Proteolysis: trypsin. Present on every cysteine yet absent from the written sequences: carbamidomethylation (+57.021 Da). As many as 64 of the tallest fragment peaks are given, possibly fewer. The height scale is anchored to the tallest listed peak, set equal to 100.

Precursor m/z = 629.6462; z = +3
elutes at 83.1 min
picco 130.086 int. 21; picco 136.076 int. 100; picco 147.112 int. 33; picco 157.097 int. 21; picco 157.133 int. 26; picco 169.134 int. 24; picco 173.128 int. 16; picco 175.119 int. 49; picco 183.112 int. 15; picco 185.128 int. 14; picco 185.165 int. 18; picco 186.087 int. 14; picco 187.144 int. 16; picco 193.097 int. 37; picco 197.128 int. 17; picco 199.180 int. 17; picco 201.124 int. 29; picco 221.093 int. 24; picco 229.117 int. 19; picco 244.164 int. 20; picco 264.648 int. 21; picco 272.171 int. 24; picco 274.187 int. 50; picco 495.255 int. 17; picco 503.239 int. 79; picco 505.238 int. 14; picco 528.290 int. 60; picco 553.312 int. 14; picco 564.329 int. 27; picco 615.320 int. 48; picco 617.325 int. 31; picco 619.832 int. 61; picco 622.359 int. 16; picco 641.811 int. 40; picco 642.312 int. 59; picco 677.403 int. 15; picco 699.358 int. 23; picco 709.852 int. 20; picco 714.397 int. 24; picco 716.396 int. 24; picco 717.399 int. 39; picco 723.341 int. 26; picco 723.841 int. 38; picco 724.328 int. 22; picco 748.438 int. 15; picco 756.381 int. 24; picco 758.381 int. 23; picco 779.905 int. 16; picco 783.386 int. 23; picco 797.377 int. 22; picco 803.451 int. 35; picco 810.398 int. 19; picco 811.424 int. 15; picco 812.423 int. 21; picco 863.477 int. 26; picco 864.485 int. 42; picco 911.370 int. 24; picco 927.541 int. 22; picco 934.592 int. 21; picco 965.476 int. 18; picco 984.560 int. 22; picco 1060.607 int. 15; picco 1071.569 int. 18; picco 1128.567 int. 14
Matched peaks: 175.119 [y1], 564.329 [y4], 677.403 [y5], 748.438 [y6], 863.477 [y7], 553.312 [y9++], 186.087 [b2], 911.370 [b8]
Best candidate: NAHMNVDELDALFNKR (high)
Monoisotopic mass: 1885.9105 Da
Precursor error: +3.3 ppm
Bonds covered: 8 of 15
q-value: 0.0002
Order not shown by the fragments: N1-A2, H3-D7, F13-K15